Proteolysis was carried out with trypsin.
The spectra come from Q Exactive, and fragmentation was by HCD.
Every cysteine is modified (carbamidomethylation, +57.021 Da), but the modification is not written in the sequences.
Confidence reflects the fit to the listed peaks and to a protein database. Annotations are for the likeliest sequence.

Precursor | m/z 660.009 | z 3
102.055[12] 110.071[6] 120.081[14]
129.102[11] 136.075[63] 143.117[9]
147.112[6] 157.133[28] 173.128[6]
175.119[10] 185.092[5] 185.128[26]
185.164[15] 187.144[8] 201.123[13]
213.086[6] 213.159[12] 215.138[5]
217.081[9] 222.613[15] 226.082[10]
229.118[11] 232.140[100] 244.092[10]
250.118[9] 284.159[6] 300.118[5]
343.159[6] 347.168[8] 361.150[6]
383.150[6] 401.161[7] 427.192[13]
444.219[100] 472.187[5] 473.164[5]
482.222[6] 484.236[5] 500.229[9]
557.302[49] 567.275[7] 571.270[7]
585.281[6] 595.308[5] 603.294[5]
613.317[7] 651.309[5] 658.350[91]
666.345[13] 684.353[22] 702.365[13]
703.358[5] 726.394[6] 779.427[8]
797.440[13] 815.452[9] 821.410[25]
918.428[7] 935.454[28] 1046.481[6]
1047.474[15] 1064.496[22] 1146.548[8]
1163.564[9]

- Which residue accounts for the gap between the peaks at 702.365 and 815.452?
  It works out to 113.087, which fits leucine or isoleucine (L/I) (residue mass 113.084).

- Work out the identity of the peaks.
    175.12 y1+
  232.14 y2+
  347.17 y3+
  444.22 y4+
  222.61 y4++
  557.30 y5+
  658.35 y6+
  821.41 y7+
  935.45 y8+
  1064.50 y9+
  1163.56 y10+
  185.13 b2+
  603.29 b6+
  702.37 b7+
  815.45 b8+
  427.19 y4-NH3+
  918.43 y8-NH3+
  1046.48 y9-H2O+
  1047.47 y9-NH3+
  1146.55 y10-NH3+
  484.24 b5-H2O+
  585.28 b6-H2O+
  684.35 b7-H2O+
  797.44 b8-H2O+
  157.13 a2+
  173.13 int. TV-CO
  185.09 int. PD-CO
  185.16 int. VL-CO
  187.14 int. TL-CO
  201.12 int. TV
  213.09 int. PD
  213.16 int. VL
  215.14 int. TL
  217.08 int. SE
  226.08 int. EN-H2O
  229.12 int. VE
  244.09 int. EN
  343.16 int. VEN
  102.06 imm E
  136.08 imm Y

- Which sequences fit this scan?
  LASETTVLVENYTLPDGR 99%

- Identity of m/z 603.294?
  The peak at m/z 603.294 comes from b6+, that is, the first 6 residues (LASETT), charge 1+.

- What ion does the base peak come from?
  The m/z 232.140 peak is y2+, meaning the last 2 residues (GR), charge 1+.

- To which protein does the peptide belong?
  Actin-related protein 2 (arpB, O96621, Dictyostelium discoideum), residues 231 to 248.

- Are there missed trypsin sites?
  No site was missed.